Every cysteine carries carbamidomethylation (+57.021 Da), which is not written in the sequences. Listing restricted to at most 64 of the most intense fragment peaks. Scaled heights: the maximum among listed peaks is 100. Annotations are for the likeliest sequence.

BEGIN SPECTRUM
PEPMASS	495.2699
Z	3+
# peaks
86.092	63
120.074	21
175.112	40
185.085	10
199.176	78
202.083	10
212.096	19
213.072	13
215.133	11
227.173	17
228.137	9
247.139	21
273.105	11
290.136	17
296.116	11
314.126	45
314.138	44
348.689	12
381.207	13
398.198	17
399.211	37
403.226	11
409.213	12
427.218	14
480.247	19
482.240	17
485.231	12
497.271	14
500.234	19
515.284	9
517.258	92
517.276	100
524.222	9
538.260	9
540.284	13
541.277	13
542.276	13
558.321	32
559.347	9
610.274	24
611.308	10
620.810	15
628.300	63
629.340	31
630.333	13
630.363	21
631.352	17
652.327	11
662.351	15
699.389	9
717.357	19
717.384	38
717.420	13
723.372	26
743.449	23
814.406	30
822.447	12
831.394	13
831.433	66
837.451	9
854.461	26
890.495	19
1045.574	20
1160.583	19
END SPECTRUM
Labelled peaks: b2 (227.17), y3 (403.23), LPDT internal (427.22), y4 (517.28), y11-17^2+ (620.81), y5 (630.36), y6-18 (699.39), y6 (717.38), y7-17 (814.41), y7 (831.43), b8-17 (837.45), b8 (854.46), y9 (1045.57), y10 (1160.58)
Call: LLPDTINSINLDR
Assignment confidence: firm, 99%
Next best: -
Calculated monoisotopic mass: 1482.8042 Da
Precursor mass error: -11.0 ppm
Explained intensity: 26%
Cleavages seen: 8 of 12
Protein match: Cytoskeleton-associated protein 5 (CKAP5, Q14008)
Location: 1719-1731
Species: Homo sapiens
Neutral mass: 1482.788 Da
Order not shown by the fragments: T5-I6, L11-R13

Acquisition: The material is from Homo sapiens. Experimental condition: strain: induced pluripotent stem cell line 606A1, passage 46; material: cell lysate. The digestion used trypsin. For these measurements the instrument was TripleTOF 5600.